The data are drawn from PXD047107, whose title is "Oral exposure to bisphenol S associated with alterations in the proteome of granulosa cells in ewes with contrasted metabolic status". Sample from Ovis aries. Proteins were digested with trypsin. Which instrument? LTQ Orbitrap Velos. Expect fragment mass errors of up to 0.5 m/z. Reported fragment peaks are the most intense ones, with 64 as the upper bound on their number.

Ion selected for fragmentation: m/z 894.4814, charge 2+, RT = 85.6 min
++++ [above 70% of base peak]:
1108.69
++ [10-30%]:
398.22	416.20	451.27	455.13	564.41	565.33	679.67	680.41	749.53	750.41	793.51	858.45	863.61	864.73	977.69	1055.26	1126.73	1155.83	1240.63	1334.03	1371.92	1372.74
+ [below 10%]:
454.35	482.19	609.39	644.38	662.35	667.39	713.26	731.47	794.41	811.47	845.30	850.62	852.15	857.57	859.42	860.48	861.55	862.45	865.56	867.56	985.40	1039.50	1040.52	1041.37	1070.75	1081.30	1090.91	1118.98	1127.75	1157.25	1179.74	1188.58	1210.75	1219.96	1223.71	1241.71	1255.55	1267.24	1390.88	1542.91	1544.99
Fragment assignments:
- b5, 398.22
- b8, 609.39
- b9-H2O, 662.35
- y13++, 667.39
- b9, 680.41
- y15++, 731.47
- y7-H2O or y17-H2O++, 793.51
- y7, 811.47
- a11, 862.45
- b12, 977.69
- y10, 1108.69
- y11, 1179.74
- y14, 1390.88
- b17, 1544.99
Candidate: (ac)-AAAAAGPGAPLSPDELLPK
Estimated confidence: probable, 90%
Modified residues: acetylation on the N-terminus
Chemical formula: C80H130N20O26
Calculated monoisotopic mass: 1786.9465 Da
Error: +1.0 ppm
Intensity explained: 34%
Backbone bonds with an ion: 7 of 18
Stretches of unproven order: A1-A4, P7-G8, P10-S12, P13-L17, P18-K19